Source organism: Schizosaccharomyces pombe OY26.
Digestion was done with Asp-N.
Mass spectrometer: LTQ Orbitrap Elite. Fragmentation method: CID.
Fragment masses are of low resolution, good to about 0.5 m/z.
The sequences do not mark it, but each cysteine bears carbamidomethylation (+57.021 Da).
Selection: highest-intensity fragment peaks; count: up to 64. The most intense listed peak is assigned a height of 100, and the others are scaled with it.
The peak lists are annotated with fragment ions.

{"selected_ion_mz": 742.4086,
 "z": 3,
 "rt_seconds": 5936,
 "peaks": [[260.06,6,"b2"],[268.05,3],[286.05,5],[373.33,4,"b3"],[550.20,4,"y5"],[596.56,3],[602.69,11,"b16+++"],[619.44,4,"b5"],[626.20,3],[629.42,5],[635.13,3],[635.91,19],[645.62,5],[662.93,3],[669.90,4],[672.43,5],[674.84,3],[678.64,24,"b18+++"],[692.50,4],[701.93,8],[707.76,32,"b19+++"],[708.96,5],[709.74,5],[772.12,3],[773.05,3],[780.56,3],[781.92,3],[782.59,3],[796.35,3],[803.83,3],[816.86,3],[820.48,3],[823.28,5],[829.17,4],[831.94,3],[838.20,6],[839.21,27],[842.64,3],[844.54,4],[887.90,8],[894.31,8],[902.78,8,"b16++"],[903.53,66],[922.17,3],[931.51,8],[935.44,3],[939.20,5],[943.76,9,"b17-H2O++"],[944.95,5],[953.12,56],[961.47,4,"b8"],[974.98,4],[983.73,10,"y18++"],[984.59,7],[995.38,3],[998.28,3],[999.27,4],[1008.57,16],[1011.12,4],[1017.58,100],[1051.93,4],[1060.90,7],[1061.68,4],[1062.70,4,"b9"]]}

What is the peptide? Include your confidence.
MQIFVKTLTGKTITLEVESS
Match probability: 99%

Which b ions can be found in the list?
b2, b3, b5, b8, b9, b16, b18 and b19.

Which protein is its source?
Ubiquitin-ribosomal protein eL40A fusion protein (ubi1, P0CH06), residues 1 to 20 (other genes whose proteins hold it: 3).

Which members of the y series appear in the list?
y5 and y18.